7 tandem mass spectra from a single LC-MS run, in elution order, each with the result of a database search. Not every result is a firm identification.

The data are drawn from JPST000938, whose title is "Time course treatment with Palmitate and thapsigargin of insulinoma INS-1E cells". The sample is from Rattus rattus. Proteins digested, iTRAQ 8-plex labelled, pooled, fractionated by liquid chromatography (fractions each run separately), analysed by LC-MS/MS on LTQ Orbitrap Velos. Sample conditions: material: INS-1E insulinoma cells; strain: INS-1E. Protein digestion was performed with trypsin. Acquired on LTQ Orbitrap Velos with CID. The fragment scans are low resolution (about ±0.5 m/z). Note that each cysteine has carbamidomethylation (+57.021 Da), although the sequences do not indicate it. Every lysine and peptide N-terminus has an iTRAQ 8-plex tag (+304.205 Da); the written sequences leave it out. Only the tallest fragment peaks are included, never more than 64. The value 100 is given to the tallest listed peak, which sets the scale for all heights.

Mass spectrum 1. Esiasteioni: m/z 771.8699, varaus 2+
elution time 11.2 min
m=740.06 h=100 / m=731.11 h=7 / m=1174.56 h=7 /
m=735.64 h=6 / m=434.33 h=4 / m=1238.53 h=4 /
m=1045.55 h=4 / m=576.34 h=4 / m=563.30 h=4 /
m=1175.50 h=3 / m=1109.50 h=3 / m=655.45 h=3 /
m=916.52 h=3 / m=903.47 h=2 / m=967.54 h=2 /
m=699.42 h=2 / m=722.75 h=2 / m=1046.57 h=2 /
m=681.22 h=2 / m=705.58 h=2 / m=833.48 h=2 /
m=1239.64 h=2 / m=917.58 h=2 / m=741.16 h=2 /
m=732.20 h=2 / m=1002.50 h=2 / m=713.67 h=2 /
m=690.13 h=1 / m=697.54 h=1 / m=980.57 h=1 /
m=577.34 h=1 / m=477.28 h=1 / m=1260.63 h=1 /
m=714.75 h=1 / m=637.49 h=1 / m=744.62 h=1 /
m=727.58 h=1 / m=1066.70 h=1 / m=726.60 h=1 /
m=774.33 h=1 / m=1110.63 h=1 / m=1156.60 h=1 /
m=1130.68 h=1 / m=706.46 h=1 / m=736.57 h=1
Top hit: Q[Deamidated]EM[Oxidation]QEVQSSR
Posterior probability: 0.80
Competing matches: something else 0.20
Precursor neutral mass: 1541.725 Da
Fragment ions:
m=740.06 h=100 = unknown / m=731.11 h=7 = unknown / m=1174.56 h=7 = unknown /
m=735.64 h=6 = unknown / m=434.33 h=4 = b1 / m=1238.53 h=4 = unknown /
m=1045.55 h=4 = unknown / m=576.34 h=4 = y5 / m=563.30 h=4 = b2 /
m=1175.50 h=3 = unknown / m=1109.50 h=3 = y9 / m=655.45 h=3 = unknown /
m=916.52 h=3 = unknown / m=903.47 h=2 = unknown / m=967.54 h=2 = b5 /
m=699.42 h=2 = unknown / m=722.75 h=2 = unknown / m=1046.57 h=2 = unknown /
m=681.22 h=2 = unknown / m=705.58 h=2 = unknown / m=833.48 h=2 = unknown /
m=1239.64 h=2 = unknown / m=917.58 h=2 = unknown / m=741.16 h=2 = unknown /
m=732.20 h=2 = unknown / m=1002.50 h=2 = unknown / m=713.67 h=2 = unknown /
m=690.13 h=1 = unknown / m=697.54 h=1 = unknown / m=980.57 h=1 = unknown /
m=577.34 h=1 = y5 M+1 / m=477.28 h=1 = unknown / m=1260.63 h=1 = unknown /
m=714.75 h=1 = unknown / m=637.49 h=1 = unknown / m=744.62 h=1 = unknown /
m=727.58 h=1 = unknown / m=1066.70 h=1 = unknown / m=726.60 h=1 = unknown /
m=774.33 h=1 = unknown / m=1110.63 h=1 = y9 M+1 / m=1156.60 h=1 = unknown /
m=1130.68 h=1 = unknown / m=706.46 h=1 = unknown / m=736.57 h=1 = unknown

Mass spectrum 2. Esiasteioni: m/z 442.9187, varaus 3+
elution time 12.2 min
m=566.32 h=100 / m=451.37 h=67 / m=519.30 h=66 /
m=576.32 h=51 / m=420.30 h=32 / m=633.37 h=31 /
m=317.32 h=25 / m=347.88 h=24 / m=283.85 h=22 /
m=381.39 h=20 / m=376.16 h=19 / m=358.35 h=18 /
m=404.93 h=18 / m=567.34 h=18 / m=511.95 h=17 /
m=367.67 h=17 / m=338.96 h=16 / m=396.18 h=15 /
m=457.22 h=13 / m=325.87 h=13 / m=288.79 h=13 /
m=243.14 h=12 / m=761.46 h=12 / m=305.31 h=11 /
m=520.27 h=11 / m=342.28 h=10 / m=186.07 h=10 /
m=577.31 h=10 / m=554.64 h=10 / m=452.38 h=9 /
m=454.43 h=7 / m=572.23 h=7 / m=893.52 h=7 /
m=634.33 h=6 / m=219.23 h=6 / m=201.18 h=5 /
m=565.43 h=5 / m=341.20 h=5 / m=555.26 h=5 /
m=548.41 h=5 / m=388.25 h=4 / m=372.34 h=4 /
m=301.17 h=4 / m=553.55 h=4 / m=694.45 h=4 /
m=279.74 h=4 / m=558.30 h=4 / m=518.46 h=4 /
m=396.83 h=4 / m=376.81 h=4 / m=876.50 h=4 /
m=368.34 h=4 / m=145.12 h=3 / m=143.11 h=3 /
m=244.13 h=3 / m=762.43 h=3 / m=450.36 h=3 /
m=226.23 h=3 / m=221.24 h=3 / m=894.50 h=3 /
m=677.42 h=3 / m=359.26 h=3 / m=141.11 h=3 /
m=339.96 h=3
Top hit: DVGGQDK
Posterior probability: 0.99
Modifications: only the fixed ones
Precursor neutral mass: 1325.734 Da
Fragment ions:
m=566.32 h=100 = y2 / m=451.37 h=67 = y1 / m=519.30 h=66 = b2 /
m=576.32 h=51 = b3 / m=420.30 h=32 = b1 / m=633.37 h=31 = b4 /
m=317.32 h=25 = b4++ / m=347.88 h=24 = y3++ / m=283.85 h=22 = y2++ /
m=381.39 h=20 = b5++ / m=376.16 h=19 = y4++ / m=358.35 h=18 = unknown /
m=404.93 h=18 = y5++ / m=567.34 h=18 = y2 M+1 / m=511.95 h=17 = unknown /
m=367.67 h=17 = unknown / m=338.96 h=16 = unknown / m=396.18 h=15 = unknown /
m=457.22 h=13 = unknown / m=325.87 h=13 = unknown / m=288.79 h=13 = b3++ /
m=243.14 h=12 = unknown / m=761.46 h=12 = b5 / m=305.31 h=11 = unknown /
m=520.27 h=11 = b2 M+1 / m=342.28 h=10 = unknown / m=186.07 h=10 = unknown /
m=577.31 h=10 = b3 M+1 / m=554.64 h=10 = unknown / m=452.38 h=9 = y1 M+1 /
m=454.43 h=7 = y6++ / m=572.23 h=7 = unknown / m=893.52 h=7 = unknown /
m=634.33 h=6 = b4 M+1 / m=219.23 h=6 = unknown / m=201.18 h=5 = unknown /
m=565.43 h=5 = unknown / m=341.20 h=5 = unknown / m=555.26 h=5 = unknown /
m=548.41 h=5 = unknown / m=388.25 h=4 = unknown / m=372.34 h=4 = unknown /
m=301.17 h=4 = unknown / m=553.55 h=4 = unknown / m=694.45 h=4 = y3 /
m=279.74 h=4 = unknown / m=558.30 h=4 = b3-H2O / m=518.46 h=4 = unknown /
m=396.83 h=4 = unknown / m=376.81 h=4 = unknown / m=876.50 h=4 = b6 /
m=368.34 h=4 = unknown / m=145.12 h=3 = unknown / m=143.11 h=3 = unknown /
m=244.13 h=3 = unknown / m=762.43 h=3 = b5 M+1 / m=450.36 h=3 = unknown /
m=226.23 h=3 = y1++ / m=221.24 h=3 = unknown / m=894.50 h=3 = unknown /
m=677.42 h=3 = y3-NH3 / m=359.26 h=3 = unknown / m=141.11 h=3 = unknown /
m=339.96 h=3 = unknown

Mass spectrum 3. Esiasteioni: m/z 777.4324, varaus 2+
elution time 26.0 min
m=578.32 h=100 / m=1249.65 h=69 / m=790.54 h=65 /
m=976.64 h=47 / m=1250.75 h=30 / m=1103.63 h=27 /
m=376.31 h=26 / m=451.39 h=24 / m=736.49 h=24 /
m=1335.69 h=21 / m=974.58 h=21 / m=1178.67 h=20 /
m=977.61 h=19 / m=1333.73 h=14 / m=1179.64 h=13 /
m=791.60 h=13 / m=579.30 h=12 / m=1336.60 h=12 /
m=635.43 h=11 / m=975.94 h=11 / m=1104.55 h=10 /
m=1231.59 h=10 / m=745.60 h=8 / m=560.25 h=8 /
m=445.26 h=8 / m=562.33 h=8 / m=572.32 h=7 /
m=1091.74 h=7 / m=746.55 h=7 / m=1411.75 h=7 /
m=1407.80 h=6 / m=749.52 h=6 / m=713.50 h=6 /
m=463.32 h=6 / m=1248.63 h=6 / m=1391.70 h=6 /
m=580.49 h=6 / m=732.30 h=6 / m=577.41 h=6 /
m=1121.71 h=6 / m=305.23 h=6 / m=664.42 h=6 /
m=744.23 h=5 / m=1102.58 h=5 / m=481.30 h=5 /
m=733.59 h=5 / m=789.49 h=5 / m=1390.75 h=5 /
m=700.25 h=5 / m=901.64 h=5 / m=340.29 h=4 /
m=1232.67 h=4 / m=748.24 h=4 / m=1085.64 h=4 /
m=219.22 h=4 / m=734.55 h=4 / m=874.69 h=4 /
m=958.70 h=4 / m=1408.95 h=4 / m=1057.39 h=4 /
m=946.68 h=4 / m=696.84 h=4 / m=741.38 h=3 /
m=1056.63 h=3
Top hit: ASN[Deamidated]GEPLEK
Posterior probability: 0.98
Modifications: deamidation on N3
From protein: Migration and invasion enhancer 1 (Mien1, D3ZSU7)
Precursor neutral mass: 1552.850 Da
Fragment ions:
m=578.32 h=100 = b3 / m=1249.65 h=69 = unknown / m=790.54 h=65 = y4 /
m=976.64 h=47 = y6 / m=1250.75 h=30 = unknown / m=1103.63 h=27 = b8 /
m=376.31 h=26 = b1 / m=451.39 h=24 = y1 / m=736.49 h=24 = a5 /
m=1335.69 h=21 = unknown / m=974.58 h=21 = b7 / m=1178.67 h=20 = y8 /
m=977.61 h=19 = y6 M+1 / m=1333.73 h=14 = unknown / m=1179.64 h=13 = y8 M+1 /
m=791.60 h=13 = y4 M+1 / m=579.30 h=12 = b3 M+1 / m=1336.60 h=12 = unknown /
m=635.43 h=11 = b4 / m=975.94 h=11 = unknown / m=1104.55 h=10 = b8 M+1 /
m=1231.59 h=10 = unknown / m=745.60 h=8 = unknown / m=560.25 h=8 = b3-H2O /
m=445.26 h=8 = b2-H2O / m=562.33 h=8 = y2-H2O / m=572.32 h=7 = unknown /
m=1091.74 h=7 = y7 / m=746.55 h=7 = unknown / m=1411.75 h=7 = unknown /
m=1407.80 h=6 = unknown / m=749.52 h=6 = unknown / m=713.50 h=6 = unknown /
m=463.32 h=6 = b2 / m=1248.63 h=6 = unknown / m=1391.70 h=6 = unknown /
m=580.49 h=6 = unknown / m=732.30 h=6 = unknown / m=577.41 h=6 = unknown /
m=1121.71 h=6 = unknown / m=305.23 h=6 = unknown / m=664.42 h=6 = unknown /
m=744.23 h=5 = unknown / m=1102.58 h=5 = unknown / m=481.30 h=5 = unknown /
m=733.59 h=5 = unknown / m=789.49 h=5 = unknown / m=1390.75 h=5 = unknown /
m=700.25 h=5 = unknown / m=901.64 h=5 = y5-H2O / m=340.29 h=4 = unknown /
m=1232.67 h=4 = unknown / m=748.24 h=4 = unknown / m=1085.64 h=4 = b8-H2O /
m=219.22 h=4 = unknown / m=734.55 h=4 = unknown / m=874.69 h=4 = unknown /
m=958.70 h=4 = y6-H2O / m=1408.95 h=4 = unknown / m=1057.39 h=4 = unknown /
m=946.68 h=4 = a7 / m=696.84 h=4 = unknown / m=741.38 h=3 = unknown /
m=1056.63 h=3 = unknown

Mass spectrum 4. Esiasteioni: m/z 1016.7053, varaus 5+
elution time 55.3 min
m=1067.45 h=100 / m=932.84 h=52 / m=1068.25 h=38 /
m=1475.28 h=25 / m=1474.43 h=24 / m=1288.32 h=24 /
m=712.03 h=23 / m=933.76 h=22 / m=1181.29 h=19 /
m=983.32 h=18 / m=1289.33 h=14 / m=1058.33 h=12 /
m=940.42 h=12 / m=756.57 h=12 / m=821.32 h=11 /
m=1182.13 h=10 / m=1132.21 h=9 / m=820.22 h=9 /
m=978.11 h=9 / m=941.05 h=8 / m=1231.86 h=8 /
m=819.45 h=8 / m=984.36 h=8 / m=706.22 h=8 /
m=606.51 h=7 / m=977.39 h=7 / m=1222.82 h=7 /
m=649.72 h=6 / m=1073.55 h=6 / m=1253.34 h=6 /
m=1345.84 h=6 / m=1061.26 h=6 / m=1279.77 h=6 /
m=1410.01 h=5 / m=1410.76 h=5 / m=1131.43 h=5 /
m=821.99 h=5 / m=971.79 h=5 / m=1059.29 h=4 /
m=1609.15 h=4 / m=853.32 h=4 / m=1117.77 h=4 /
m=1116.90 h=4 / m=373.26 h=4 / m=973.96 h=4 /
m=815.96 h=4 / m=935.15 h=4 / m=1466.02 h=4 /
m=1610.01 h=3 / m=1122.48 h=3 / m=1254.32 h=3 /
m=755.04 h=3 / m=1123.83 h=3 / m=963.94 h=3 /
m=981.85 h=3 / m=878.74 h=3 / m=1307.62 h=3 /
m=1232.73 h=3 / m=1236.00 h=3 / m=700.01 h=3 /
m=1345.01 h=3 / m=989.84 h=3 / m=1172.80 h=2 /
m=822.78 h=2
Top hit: YQGPRDFETLENW[Dioxidation]M[Oxidation]LQTLNEEPATPEPEAEPPRAPELK
Posterior probability: 0.35
Competing matches: something else 0.65
Precursor neutral mass: 5078.490 Da
Fragment ions:
m=1067.45 h=100 = y17++ / m=932.84 h=52 = y14++ / m=1068.25 h=38 = unknown /
m=1475.28 h=25 = unknown / m=1474.43 h=24 = b21++ / m=1288.32 h=24 = b18++ /
m=712.03 h=23 = unknown / m=933.76 h=22 = unknown / m=1181.29 h=19 = b16++ /
m=983.32 h=18 = y15++ / m=1289.33 h=14 = unknown / m=1058.33 h=12 = unknown /
m=940.42 h=12 = unknown / m=756.57 h=12 = b10++ / m=821.32 h=11 = b11++ /
m=1182.13 h=10 = unknown / m=1132.21 h=9 = unknown / m=820.22 h=9 = unknown /
m=978.11 h=9 = b13-H2O++ / m=941.05 h=8 = unknown / m=1231.86 h=8 = b17++ /
m=819.45 h=8 = y12++ / m=984.36 h=8 = unknown / m=706.22 h=8 = unknown /
m=606.51 h=7 = y8++ / m=977.39 h=7 = unknown / m=1222.82 h=7 = unknown /
m=649.72 h=6 = unknown / m=1073.55 h=6 = unknown / m=1253.34 h=6 = y20++ /
m=1345.84 h=6 = unknown / m=1061.26 h=6 = unknown / m=1279.77 h=6 = unknown /
m=1410.01 h=5 = unknown / m=1410.76 h=5 = unknown / m=1131.43 h=5 = unknown /
m=821.99 h=5 = unknown / m=971.79 h=5 = unknown / m=1059.29 h=4 = unknown /
m=1609.15 h=4 = unknown / m=853.32 h=4 = unknown / m=1117.77 h=4 = unknown /
m=1116.90 h=4 = unknown / m=373.26 h=4 = unknown / m=973.96 h=4 = unknown /
m=815.96 h=4 = unknown / m=935.15 h=4 = unknown / m=1466.02 h=4 = unknown /
m=1610.01 h=3 = unknown / m=1122.48 h=3 = unknown / m=1254.32 h=3 = unknown /
m=755.04 h=3 = unknown / m=1123.83 h=3 = unknown / m=963.94 h=3 = unknown /
m=981.85 h=3 = unknown / m=878.74 h=3 = unknown / m=1307.62 h=3 = unknown /
m=1232.73 h=3 = unknown / m=1236.00 h=3 = unknown / m=700.01 h=3 = b9++ /
m=1345.01 h=3 = unknown / m=989.84 h=3 = unknown / m=1172.80 h=2 = unknown /
m=822.78 h=2 = unknown

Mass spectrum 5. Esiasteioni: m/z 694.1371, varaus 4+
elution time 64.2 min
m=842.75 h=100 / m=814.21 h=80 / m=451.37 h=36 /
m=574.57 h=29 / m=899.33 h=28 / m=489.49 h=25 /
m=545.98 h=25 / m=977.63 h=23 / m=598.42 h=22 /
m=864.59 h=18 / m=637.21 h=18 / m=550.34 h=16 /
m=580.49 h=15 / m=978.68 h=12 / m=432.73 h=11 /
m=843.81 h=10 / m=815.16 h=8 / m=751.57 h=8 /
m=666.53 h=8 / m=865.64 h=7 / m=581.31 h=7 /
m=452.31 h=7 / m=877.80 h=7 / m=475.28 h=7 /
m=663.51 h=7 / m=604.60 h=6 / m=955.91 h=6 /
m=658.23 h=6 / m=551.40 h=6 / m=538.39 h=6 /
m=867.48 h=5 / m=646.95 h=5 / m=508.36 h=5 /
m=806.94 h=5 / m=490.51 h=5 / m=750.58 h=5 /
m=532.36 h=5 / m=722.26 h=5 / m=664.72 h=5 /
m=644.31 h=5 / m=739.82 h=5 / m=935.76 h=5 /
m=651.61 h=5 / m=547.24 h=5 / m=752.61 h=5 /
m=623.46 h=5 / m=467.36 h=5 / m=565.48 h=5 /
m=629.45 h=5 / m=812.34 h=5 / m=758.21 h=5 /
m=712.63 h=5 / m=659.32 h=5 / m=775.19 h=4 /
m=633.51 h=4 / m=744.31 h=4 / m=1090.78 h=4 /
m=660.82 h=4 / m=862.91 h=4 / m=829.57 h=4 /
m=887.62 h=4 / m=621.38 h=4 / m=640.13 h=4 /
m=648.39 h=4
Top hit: W[Dioxidation]EVLIIGPPDTLYEGGVFK
Posterior probability: 0.40
Competing matches: something else 0.60
Precursor neutral mass: 2772.519 Da
Fragment ions:
m=842.75 h=100 = y13++ / m=814.21 h=80 = y12++ / m=451.37 h=36 = y1 /
m=574.57 h=29 = b7++ / m=899.33 h=28 = y14++ / m=489.49 h=25 = b5++ /
m=545.98 h=25 = b6++ / m=977.63 h=23 = b5 / m=598.42 h=22 = y2 /
m=864.59 h=18 = b4 / m=637.21 h=18 = unknown / m=550.34 h=16 = unknown /
m=580.49 h=15 = y2-H2O / m=978.68 h=12 = b5 M+1 / m=432.73 h=11 = unknown /
m=843.81 h=10 = unknown / m=815.16 h=8 = unknown / m=751.57 h=8 = b3 /
m=666.53 h=8 = unknown / m=865.64 h=7 = b4 M+1 / m=581.31 h=7 = y2-H2O M+1 /
m=452.31 h=7 = y1 M+1 / m=877.80 h=7 = unknown / m=475.28 h=7 = unknown /
m=663.51 h=7 = unknown / m=604.60 h=6 = unknown / m=955.91 h=6 = unknown /
m=658.23 h=6 = unknown / m=551.40 h=6 = unknown / m=538.39 h=6 = unknown /
m=867.48 h=5 = unknown / m=646.95 h=5 = unknown / m=508.36 h=5 = unknown /
m=806.94 h=5 = unknown / m=490.51 h=5 = unknown / m=750.58 h=5 = unknown /
m=532.36 h=5 = unknown / m=722.26 h=5 = unknown / m=664.72 h=5 = unknown /
m=644.31 h=5 = unknown / m=739.82 h=5 = unknown / m=935.76 h=5 = unknown /
m=651.61 h=5 = unknown / m=547.24 h=5 = unknown / m=752.61 h=5 = b3 M+1 /
m=623.46 h=5 = unknown / m=467.36 h=5 = unknown / m=565.48 h=5 = unknown /
m=629.45 h=5 = unknown / m=812.34 h=5 = unknown / m=758.21 h=5 = unknown /
m=712.63 h=5 = unknown / m=659.32 h=5 = unknown / m=775.19 h=4 = unknown /
m=633.51 h=4 = unknown / m=744.31 h=4 = unknown / m=1090.78 h=4 = b6 /
m=660.82 h=4 = unknown / m=862.91 h=4 = unknown / m=829.57 h=4 = unknown /
m=887.62 h=4 = unknown / m=621.38 h=4 = unknown / m=640.13 h=4 = unknown /
m=648.39 h=4 = unknown

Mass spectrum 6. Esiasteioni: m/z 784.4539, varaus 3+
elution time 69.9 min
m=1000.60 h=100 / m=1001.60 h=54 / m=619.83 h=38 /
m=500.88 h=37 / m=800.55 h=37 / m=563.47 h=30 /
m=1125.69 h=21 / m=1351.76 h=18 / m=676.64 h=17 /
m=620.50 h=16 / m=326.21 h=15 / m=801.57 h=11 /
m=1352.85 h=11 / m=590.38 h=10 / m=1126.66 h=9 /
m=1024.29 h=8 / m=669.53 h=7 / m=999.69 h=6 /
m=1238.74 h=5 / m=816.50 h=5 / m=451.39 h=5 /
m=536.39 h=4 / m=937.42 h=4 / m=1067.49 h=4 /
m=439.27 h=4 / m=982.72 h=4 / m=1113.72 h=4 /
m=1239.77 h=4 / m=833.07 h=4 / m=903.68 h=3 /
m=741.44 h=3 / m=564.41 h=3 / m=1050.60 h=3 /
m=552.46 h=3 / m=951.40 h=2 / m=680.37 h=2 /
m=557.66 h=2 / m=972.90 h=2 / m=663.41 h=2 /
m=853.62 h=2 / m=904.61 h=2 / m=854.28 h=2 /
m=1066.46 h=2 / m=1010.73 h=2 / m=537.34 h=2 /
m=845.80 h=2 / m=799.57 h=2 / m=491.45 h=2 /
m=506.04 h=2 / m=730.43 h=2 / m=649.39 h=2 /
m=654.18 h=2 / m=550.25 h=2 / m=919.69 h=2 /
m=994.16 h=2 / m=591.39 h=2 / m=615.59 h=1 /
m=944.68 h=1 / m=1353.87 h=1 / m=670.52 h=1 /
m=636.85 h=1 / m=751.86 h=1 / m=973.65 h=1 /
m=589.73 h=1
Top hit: ADVPLPLDLLPSFW[Dioxidation]K
Posterior probability: 0.90
Modifications: dioxidation on W14
Precursor neutral mass: 2350.340 Da
Fragment ions:
m=1000.60 h=100 = y5 / m=1001.60 h=54 = y5 M+1 / m=619.83 h=38 = b9++ /
m=500.88 h=37 = y5++ / m=800.55 h=37 = b5 / m=563.47 h=30 = b8++ /
m=1125.69 h=21 = b8 / m=1351.76 h=18 = b10 / m=676.64 h=17 = b10++ /
m=620.50 h=16 = unknown / m=326.21 h=15 = unknown / m=801.57 h=11 = b5 M+1 /
m=1352.85 h=11 = b10 M+1 / m=590.38 h=10 = b3 / m=1126.66 h=9 = b8 M+1 /
m=1024.29 h=8 = unknown / m=669.53 h=7 = unknown / m=999.69 h=6 = unknown /
m=1238.74 h=5 = b9 / m=816.50 h=5 = y3 / m=451.39 h=5 = y1 /
m=536.39 h=4 = unknown / m=937.42 h=4 = unknown / m=1067.49 h=4 = unknown /
m=439.27 h=4 = unknown / m=982.72 h=4 = unknown / m=1113.72 h=4 = y6 /
m=1239.77 h=4 = b9 M+1 / m=833.07 h=4 = unknown / m=903.68 h=3 = unknown /
m=741.44 h=3 = unknown / m=564.41 h=3 = unknown / m=1050.60 h=3 = unknown /
m=552.46 h=3 = unknown / m=951.40 h=2 = unknown / m=680.37 h=2 = unknown /
m=557.66 h=2 = unknown / m=972.90 h=2 = unknown / m=663.41 h=2 = unknown /
m=853.62 h=2 = unknown / m=904.61 h=2 = unknown / m=854.28 h=2 = unknown /
m=1066.46 h=2 = unknown / m=1010.73 h=2 = unknown / m=537.34 h=2 = unknown /
m=845.80 h=2 = unknown / m=799.57 h=2 = unknown / m=491.45 h=2 = unknown /
m=506.04 h=2 = unknown / m=730.43 h=2 = unknown / m=649.39 h=2 = unknown /
m=654.18 h=2 = unknown / m=550.25 h=2 = unknown / m=919.69 h=2 = unknown /
m=994.16 h=2 = unknown / m=591.39 h=2 = b3 M+1 / m=615.59 h=1 = unknown /
m=944.68 h=1 = unknown / m=1353.87 h=1 = unknown / m=670.52 h=1 = unknown /
m=636.85 h=1 = unknown / m=751.86 h=1 = unknown / m=973.65 h=1 = unknown /
m=589.73 h=1 = unknown

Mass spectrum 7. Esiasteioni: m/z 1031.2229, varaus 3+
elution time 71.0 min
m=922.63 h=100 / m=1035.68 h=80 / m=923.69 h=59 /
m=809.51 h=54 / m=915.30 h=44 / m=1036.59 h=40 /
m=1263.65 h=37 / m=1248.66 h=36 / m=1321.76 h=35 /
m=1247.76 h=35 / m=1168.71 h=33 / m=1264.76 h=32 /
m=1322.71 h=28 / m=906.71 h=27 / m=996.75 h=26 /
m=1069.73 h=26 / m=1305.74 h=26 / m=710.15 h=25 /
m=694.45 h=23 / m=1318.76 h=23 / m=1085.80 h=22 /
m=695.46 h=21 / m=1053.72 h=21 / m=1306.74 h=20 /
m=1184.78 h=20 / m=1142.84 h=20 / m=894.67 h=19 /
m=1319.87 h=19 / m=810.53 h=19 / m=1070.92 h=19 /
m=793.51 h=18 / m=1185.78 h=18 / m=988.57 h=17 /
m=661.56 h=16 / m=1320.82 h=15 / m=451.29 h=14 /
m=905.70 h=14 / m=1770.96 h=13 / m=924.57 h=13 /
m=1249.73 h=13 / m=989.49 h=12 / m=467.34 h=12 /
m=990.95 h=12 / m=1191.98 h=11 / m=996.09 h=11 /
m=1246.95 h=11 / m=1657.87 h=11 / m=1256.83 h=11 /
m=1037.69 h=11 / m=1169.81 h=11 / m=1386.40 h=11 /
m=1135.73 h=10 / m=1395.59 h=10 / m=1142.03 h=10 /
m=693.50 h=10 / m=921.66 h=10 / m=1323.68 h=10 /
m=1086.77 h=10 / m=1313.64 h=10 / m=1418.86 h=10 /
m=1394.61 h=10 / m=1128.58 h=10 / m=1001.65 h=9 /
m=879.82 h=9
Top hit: NFENLIPDAPELIH[Oxidation]DFLVNEK
Posterior probability: 0.55
Competing matches: NFENLIP[Oxidation]DAPELIHDFLVNEK 0.10; something else 0.35
Same sequence; the site is what is uncertain.
Precursor neutral mass: 3090.647 Da
Fragment ions, assuming the first:
m=922.63 h=100 = b5 / m=1035.68 h=80 = b6 / m=923.69 h=59 = b5 M+1 /
m=809.51 h=54 = b4 / m=915.30 h=44 = unknown / m=1036.59 h=40 = b6 M+1 /
m=1263.65 h=37 = y19++ / m=1248.66 h=36 = unknown / m=1321.76 h=35 = y8 /
m=1247.76 h=35 = b8 / m=1168.71 h=33 = y7 / m=1264.76 h=32 = unknown /
m=1322.71 h=28 = y8 M+1 / m=906.71 h=27 = y5 / m=996.75 h=26 = unknown /
m=1069.73 h=26 = unknown / m=1305.74 h=26 = unknown / m=710.15 h=25 = unknown /
m=694.45 h=23 = y3 / m=1318.76 h=23 = b9 / m=1085.80 h=22 = y16++ /
m=695.46 h=21 = unknown / m=1053.72 h=21 = y6 / m=1306.74 h=20 = unknown /
m=1184.78 h=20 = unknown / m=1142.84 h=20 = unknown / m=894.67 h=19 = unknown /
m=1319.87 h=19 = b9 M+1 / m=810.53 h=19 = b4 M+1 / m=1070.92 h=19 = unknown /
m=793.51 h=18 = y4 / m=1185.78 h=18 = unknown / m=988.57 h=17 = unknown /
m=661.56 h=16 = y8++ / m=1320.82 h=15 = unknown / m=451.29 h=14 = y1 /
m=905.70 h=14 = unknown / m=1770.96 h=13 = b13 / m=924.57 h=13 = unknown /
m=1249.73 h=13 = unknown / m=989.49 h=12 = unknown / m=467.34 h=12 = unknown /
m=990.95 h=12 = unknown / m=1191.98 h=11 = unknown / m=996.09 h=11 = unknown /
m=1246.95 h=11 = unknown / m=1657.87 h=11 = b12 / m=1256.83 h=11 = b19++ /
m=1037.69 h=11 = unknown / m=1169.81 h=11 = y7 M+1 / m=1386.40 h=11 = unknown /
m=1135.73 h=10 = unknown / m=1395.59 h=10 = unknown / m=1142.03 h=10 = unknown /
m=693.50 h=10 = unknown / m=921.66 h=10 = unknown / m=1323.68 h=10 = unknown /
m=1086.77 h=10 = unknown / m=1313.64 h=10 = unknown / m=1418.86 h=10 = unknown /
m=1394.61 h=10 = unknown / m=1128.58 h=10 = unknown / m=1001.65 h=9 = unknown /
m=879.82 h=9 = unknown